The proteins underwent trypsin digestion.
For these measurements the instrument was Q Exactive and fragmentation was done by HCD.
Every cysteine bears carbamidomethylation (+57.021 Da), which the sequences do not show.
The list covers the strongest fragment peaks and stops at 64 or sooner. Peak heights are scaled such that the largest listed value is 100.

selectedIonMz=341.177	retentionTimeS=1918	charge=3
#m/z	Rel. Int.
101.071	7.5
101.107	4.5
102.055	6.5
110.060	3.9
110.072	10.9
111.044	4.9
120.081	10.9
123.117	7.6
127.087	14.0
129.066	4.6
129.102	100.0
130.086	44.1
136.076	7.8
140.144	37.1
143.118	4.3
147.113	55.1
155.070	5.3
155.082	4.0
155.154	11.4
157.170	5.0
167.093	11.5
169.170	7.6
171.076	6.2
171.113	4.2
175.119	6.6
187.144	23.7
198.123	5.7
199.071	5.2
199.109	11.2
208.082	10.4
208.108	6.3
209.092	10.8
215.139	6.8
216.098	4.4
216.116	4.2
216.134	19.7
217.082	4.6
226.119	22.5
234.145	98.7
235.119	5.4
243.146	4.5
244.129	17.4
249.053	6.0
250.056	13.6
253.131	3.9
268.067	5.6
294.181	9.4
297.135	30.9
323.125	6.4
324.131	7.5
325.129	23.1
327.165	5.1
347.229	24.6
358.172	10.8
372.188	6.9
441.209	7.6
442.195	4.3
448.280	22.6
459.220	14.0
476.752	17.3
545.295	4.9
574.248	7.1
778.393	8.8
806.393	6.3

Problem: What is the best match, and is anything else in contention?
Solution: DKNTDTLSK, 99%

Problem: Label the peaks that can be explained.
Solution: immonium K (101.11), y_1-H2O (129.10), y_1-NH3 (130.09), y_1 (147.11), b_3-NH3²⁺ (171.08), int. TL-CO (187.14), int. TD-H2O (199.07), int. TL (215.14), int. NT (216.10), a_2 (216.13), int. TD (217.08), b_2-H2O (226.12), y_2 (234.15), int. KN (243.15), b_2 (244.13), y_3 (347.23), b_3 (358.17), b_4-H2O (441.21), b_4-NH3 (442.20), y_4 (448.28), b_4 (459.22), y_5-H2O (545.30), b_5 (574.25), y_7 (778.39)

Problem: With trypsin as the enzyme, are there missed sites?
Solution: Missed sites: 1, after K2.

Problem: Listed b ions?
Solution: b2, b3, b4 and b5.

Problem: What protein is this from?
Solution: Filaggrin (FLG, P20930), residues 22 to 30.